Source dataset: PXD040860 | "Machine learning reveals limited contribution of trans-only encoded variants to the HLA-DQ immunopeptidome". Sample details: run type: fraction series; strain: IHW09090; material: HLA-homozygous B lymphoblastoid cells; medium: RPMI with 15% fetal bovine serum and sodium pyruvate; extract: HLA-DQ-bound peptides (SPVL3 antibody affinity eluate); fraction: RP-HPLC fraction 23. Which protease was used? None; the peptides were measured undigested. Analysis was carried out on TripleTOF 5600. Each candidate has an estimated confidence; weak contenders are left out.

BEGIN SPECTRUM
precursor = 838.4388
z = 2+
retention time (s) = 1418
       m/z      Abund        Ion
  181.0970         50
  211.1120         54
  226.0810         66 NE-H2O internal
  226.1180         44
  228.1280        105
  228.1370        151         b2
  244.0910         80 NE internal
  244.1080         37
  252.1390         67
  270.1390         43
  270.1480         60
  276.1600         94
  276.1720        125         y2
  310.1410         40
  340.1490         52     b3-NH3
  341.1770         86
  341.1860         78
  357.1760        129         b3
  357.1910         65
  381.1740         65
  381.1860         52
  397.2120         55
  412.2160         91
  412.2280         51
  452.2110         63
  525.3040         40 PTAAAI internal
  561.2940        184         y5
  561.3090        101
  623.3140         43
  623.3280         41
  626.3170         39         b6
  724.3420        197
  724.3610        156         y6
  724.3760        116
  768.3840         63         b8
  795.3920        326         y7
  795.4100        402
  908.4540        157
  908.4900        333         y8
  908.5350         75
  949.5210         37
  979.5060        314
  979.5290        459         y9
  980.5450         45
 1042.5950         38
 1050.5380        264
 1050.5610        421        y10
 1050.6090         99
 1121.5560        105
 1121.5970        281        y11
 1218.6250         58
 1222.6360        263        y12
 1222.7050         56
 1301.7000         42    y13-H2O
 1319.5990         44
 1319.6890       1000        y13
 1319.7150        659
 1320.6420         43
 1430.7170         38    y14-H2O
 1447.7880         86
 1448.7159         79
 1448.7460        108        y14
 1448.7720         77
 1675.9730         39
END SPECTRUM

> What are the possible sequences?
INEPTAAAIAYGLDRT [confident]

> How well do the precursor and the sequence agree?
Referenced to the computed m/z of 838.4361, the error is +3.2 ppm.

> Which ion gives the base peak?
The peak at m/z 1319.6890 is y13: the last 13 residues (PTAAAIAYGLDRT), charge 1+.